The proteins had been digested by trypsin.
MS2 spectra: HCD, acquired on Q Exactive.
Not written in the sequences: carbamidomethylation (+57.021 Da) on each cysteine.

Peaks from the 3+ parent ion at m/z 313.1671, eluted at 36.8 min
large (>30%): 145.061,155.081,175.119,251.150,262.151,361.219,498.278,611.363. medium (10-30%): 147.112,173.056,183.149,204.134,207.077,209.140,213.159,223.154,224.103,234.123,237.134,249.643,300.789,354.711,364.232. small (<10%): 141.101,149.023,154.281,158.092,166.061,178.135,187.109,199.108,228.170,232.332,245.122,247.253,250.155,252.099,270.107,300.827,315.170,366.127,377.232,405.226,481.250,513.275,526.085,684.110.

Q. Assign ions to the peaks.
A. 175.119 is y1; 262.151 is y2; 361.219 is y3; 498.278 is y4; 249.643 is y4^2; 611.363 is y5; 354.711 is y6^2; 173.056 is b2; 158.092 is y1-NH3; 245.122 is y2-NH3; 481.250 is y4-NH3; 145.061 is a2; 155.081 is GP internal; 187.109 is VS internal; 209.140 is HV-CO internal; 223.154 is LH-CO internal; 237.134 is HV internal; 251.150 is LH internal; 270.107 is DGP internal; 405.226 is GPLH internal

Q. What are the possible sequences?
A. GDGPLHVSR (confidence 0.99)

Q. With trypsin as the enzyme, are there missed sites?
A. No site was missed.

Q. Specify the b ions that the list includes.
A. b2.